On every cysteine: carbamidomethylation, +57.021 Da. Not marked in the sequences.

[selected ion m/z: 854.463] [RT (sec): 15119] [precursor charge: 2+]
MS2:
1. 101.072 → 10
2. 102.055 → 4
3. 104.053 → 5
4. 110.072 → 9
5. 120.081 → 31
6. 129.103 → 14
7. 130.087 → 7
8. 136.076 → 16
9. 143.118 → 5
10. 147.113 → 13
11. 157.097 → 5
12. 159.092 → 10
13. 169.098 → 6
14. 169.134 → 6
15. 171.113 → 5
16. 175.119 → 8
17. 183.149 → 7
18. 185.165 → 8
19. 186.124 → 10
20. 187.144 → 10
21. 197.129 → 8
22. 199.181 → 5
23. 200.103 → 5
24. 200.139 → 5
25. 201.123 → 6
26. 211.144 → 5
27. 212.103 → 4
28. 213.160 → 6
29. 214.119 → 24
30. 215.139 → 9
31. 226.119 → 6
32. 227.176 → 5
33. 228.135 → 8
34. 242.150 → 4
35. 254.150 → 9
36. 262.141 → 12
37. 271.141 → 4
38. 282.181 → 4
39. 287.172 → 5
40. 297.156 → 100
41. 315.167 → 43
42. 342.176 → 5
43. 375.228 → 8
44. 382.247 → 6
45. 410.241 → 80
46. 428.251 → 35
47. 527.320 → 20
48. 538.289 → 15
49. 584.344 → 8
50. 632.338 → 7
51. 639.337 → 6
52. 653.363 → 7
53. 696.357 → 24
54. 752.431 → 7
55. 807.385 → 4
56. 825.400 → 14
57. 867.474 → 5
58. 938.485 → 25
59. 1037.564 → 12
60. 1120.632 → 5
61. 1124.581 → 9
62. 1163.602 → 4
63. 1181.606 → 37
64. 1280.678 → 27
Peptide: [Carbamyl]-GLTIVGSVLEGTYLDK
Confidence in the match: 0.99
Monoisotopic mass: 1706.9091 Da
Share of listed intensity explained: 75%
Bonds covered: 13 of 15
From protein: Solute carrier family 12 member 7 (SLC12A7, Q9Y666)
Taxon: Homo sapiens
Precursor neutral mass: 1706.911 Da
Order not fixed by the main ion series: G1-L2, S7-V8
Peak annotations: 102.055 is Imm-E; 129.103 is y1-H2O; 130.087 is y1-NH3; 136.076 is Imm-Y; 147.113 is y1; 157.097 is internal VG; 185.165 is internal IV-CO; 186.124 is a2; 187.144 is internal LT-CO; 197.129 is internal LT-H2O; 213.160 is internal IV; 214.119 is b2; 215.139 is internal LT; 262.141 is y2; 287.172 is a3; 297.156 is b3-H2O; 315.167 is b3; 375.228 is y3; 410.241 is b4-H2O; 428.251 is b4; 527.320 is b5; 538.289 is y4; 584.344 is b6; 639.337 is y5; 653.363 is b7-H2O; 696.357 is y6; 752.431 is b8-H2O; 807.385 is y7-H2O; 825.400 is y7; 938.485 is y8; 1124.581 is y10; 1163.602 is y11-H2O; 1181.606 is y11; 1280.678 is y12

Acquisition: Sampled organism(s): Homo sapiens. Experimental condition: material: cell line; strain: SNU119. Cleavage enzyme: trypsin. Ions fragmented via HCD.